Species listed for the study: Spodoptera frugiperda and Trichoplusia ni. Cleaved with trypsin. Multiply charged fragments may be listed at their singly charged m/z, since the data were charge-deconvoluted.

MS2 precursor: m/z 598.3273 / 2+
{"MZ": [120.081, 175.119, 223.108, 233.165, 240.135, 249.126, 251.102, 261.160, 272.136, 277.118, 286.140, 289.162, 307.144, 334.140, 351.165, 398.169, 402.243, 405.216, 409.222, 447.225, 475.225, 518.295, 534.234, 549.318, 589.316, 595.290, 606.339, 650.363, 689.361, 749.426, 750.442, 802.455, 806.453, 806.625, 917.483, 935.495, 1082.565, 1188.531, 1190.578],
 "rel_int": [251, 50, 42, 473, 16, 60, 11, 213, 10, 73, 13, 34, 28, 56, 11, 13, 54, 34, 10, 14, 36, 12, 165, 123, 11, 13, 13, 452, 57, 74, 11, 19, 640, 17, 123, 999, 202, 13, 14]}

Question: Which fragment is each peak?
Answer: [(175.119, "y1"), (289.162, "y2"), (402.243, "y3"), (549.318, "y4"), (650.363, "y5"), (749.426, "y6"), (806.453, "y7"), (935.495, "y8"), (1082.565, "y9"), (261.160, "b2"), (447.225, "b4"), (272.136, "y2-17"), (917.483, "y8-18"), (233.165, "a2"), (249.126, "int TF"), (277.118, "int FE"), (286.140, "int EGV"), (334.140, "int FEG"), (405.216, "int GVTF"), (120.081, "immonium F")]

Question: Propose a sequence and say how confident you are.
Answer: LFEGVTFINR
Conf.: 99%

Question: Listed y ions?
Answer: y1, y2, y3, y4, y5, y6, y7, y8 and y9.

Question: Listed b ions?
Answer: b2 and b4.

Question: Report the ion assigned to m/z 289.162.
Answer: The annotation at m/z 289.162 is y2, which stands for the last 2 residues (NR), charge 1+.